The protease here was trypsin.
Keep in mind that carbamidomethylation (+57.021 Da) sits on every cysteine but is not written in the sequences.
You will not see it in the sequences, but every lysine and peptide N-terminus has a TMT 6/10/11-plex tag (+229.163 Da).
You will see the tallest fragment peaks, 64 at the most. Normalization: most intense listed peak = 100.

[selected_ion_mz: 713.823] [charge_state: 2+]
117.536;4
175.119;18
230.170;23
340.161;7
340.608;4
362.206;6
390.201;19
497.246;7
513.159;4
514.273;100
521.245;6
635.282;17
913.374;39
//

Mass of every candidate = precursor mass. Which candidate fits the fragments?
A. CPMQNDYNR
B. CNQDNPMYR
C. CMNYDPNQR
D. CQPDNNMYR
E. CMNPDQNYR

Answer: C
Counting the matched b and y ions gives 2 for A, 2 for B, 6 for C, 2 for D and 4 for E.

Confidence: secure, 99%
Peak labels: 175.119 = y1; 514.273 = y4; 390.201 = b1; 521.245 = b2; 635.282 = b3; 913.374 = b5; 497.246 = y4-NH3; 362.206 = a1; 340.161 = internal-PNQ; 230.170 = whole tag